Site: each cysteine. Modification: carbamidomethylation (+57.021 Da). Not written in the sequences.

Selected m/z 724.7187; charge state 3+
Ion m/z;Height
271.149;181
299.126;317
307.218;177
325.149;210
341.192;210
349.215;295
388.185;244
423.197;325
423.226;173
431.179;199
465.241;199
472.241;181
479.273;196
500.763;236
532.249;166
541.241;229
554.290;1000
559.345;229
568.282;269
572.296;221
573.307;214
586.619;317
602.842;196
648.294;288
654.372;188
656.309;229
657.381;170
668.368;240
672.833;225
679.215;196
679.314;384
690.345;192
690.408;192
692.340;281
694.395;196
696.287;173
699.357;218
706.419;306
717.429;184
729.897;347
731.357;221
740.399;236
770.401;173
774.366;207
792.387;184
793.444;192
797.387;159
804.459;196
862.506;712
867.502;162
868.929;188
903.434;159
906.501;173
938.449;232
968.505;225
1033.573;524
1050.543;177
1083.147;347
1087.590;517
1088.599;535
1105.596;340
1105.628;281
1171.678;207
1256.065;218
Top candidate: GATASALYGYLAGNGVLMITTK
Est. probability: 90%
Monoisotopic mass: 2171.1296 Da
Bond coverage: 6 of 21
From protein: SusC-like TonB-dependent receptor (Fjoh_0403, A5FMY7)
Residues: 230-251
Protein's organism: Flavobacterium johnsoniae
Neutral mass: 2171.134 Da
Order taken from the database: G1-S5, A6-L7, Y8-G9, Y10-A12, G13-N14, G15-V16, L17-K22
What each peak is:
* 554.29 = b7-18
* 862.51 = y8
* 1088.60 = y11-17 iso1
* 1033.57 = y10
* 1087.59 = y11-17
* 706.42 = y6
* 388.19 = b5
* 572.30 = b7
* 774.37 = b9-18
* 792.39 = b9
* 1050.54 = b11-18

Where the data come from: The sample was sourced from Flavobacterium johnsoniae. Recorded for this sample: medium: CYE medium. The digest was prepared with trypsin. Mass spectrometer used: timsTOF Pro.